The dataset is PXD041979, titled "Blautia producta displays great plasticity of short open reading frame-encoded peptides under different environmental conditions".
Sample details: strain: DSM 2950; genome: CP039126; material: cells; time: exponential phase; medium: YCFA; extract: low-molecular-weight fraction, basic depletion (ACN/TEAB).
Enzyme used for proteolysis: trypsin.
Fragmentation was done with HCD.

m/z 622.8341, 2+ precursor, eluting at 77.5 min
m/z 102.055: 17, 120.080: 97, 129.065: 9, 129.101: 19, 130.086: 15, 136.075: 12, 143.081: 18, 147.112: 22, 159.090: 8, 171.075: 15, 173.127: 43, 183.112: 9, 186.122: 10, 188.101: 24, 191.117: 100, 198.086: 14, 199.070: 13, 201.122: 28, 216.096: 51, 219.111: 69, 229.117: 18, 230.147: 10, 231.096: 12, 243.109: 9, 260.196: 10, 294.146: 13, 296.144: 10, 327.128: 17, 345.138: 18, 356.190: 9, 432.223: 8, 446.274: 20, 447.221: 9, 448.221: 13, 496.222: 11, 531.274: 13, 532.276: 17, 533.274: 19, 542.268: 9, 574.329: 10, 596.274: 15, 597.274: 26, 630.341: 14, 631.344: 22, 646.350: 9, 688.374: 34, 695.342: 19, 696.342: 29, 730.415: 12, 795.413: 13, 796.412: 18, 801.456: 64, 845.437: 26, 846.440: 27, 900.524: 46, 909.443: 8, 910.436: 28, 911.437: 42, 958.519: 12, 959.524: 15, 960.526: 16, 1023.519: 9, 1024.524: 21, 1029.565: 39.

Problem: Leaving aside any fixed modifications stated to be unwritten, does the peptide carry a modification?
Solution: No reportable modification.

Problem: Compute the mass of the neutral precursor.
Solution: Multiplying (m/z − 1.00728) by 2 gives a neutral mass of 1243.654 Da.

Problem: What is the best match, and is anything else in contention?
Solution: NTEVLNQWLK [99%]

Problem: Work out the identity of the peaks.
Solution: 147.112 (y1), 260.196 (y2), 446.274 (y3), 574.329 (y4), 688.374 (y5), 801.456 (y6), 900.524 (y7), 1029.565 (y8), 216.096 (b2), 345.138 (b3), 129.101 (y1-H2O), 130.086 (y1-NH3), 198.086 (b2-H2O), 199.070 (b2-NH3), 327.128 (b3-H2O), 188.101 (a2), 356.190 (internal LNQ), 542.268 (internal LNQW), 102.055 (E immonium), 159.090 (W immonium)

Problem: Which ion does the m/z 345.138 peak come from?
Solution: The ion observed at m/z 345.138 is b3. It represents the first 3 residues (NTE), charge 1+.

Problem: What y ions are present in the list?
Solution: y1, y2, y3, y4, y5, y6, y7 and y8.